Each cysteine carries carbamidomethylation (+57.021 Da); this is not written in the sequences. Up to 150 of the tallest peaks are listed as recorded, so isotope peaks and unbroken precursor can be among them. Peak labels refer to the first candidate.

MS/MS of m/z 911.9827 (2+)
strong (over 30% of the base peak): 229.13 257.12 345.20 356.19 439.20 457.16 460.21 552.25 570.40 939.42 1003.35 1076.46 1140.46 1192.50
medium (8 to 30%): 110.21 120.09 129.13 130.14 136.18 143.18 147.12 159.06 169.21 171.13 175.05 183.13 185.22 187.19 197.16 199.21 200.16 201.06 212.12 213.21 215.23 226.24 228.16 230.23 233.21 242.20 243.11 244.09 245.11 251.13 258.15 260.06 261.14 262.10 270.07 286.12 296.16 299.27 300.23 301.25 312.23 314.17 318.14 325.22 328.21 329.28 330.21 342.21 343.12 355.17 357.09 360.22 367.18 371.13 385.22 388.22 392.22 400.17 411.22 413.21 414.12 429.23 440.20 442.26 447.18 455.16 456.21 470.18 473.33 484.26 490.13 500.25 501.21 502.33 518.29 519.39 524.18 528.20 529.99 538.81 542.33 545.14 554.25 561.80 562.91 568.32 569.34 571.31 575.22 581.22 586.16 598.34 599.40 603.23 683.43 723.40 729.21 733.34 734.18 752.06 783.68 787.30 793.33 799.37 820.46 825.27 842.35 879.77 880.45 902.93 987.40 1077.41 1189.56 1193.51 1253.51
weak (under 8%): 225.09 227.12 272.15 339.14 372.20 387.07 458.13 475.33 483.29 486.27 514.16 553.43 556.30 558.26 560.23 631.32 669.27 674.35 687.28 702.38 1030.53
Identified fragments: y1+ +R at 175.05, y3+ +GL at 345.20, y4+ +D at 460.21, y5+ +D at 575.22, y7+ +AM[+15.9949] at 793.33, y9+ +PI at 1003.35, y9++ at 502.33, y10+ +H at 1140.46, y11+ +I at 1253.51, b2+ +[+26.0157]-MV at 257.12, b3+ +V at 356.19, b4+ +T at 457.16, b5+ +L at 570.40, b6+ +I at 683.43, b7+ +H at 820.46, b9+ +PI at 1030.53, y4-H2O+ at 442.26, y5-NH3+ at 558.26, b3-NH3+ at 339.14, b4-H2O+ at 439.20, b5-H2O+ at 552.25, a1+ at 130.14, a2+ at 229.13, a4+ at 429.23, a5+ at 542.33, a3+ or y3-NH3+ at 328.21, prec-H2O++ at 902.93, b3+ iso1 at 357.09, b4-H2O+ iso1 at 440.20, b4+ iso1 at 458.13, b5-H2O+ iso1 at 553.43, b5+ iso1 at 571.31
Proposed sequence: [+26.0157]-MVVTLIHPIAM[+15.9949]DDGLR
Conf.: 90%
Other possibilities: n/a
Calculated mass: 1821.9481 Da
Error: +1.5 ppm
Explained intensity: 39%

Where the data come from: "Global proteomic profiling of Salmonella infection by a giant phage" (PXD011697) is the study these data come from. The sample analysed here came from Salmonella phage SPN3US. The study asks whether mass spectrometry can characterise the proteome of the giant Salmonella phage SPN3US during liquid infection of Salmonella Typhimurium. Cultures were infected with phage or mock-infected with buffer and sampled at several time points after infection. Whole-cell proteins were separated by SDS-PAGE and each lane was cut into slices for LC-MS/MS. Sample details: material: cells; medium: M9CA medium with glucose. Digestion was done with trypsin. These spectra were measured on Orbitrap Fusion Lumos. Fragment m/z values are accurate only to about 0.5.